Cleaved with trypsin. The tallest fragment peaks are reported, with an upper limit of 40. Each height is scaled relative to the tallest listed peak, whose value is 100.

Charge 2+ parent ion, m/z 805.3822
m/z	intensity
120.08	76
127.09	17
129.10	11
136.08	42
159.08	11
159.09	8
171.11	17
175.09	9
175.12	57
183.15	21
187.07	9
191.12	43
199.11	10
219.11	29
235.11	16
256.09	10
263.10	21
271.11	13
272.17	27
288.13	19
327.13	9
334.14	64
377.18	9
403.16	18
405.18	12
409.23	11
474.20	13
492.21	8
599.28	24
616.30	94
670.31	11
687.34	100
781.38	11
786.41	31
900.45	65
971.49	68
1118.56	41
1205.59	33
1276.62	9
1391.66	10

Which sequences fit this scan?
AFDASFANVAPTNER - near certain

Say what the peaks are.
| m/z | ion |
|---|---|
| 120.08 | imm(F) |
| 159.08 | internal AS |
| 171.11 | internal VA |
| 175.12 | y1 |
| 187.07 | internal DA |
| 191.12 | a2 |
| 199.11 | internal PT |
| 219.11 | b2 |
| 235.11 | internal SF |
| 263.10 | internal FD |
| 334.14 | b3 |
| 377.18 | a4 |
| 405.18 | b4 |
| 474.20 | b5-H2O |
| 492.21 | b5 |
| 599.28 | y5-NH3 |
| 616.30 | y5 |
| 670.31 | y6-NH3 |
| 687.34 | y6 |
| 786.41 | y7 |
| 900.45 | y8 |
| 971.49 | y9 |
| 1118.56 | y10 |
| 1205.59 | y11 |
| 1276.62 | y12 |
| 1391.66 | y13 |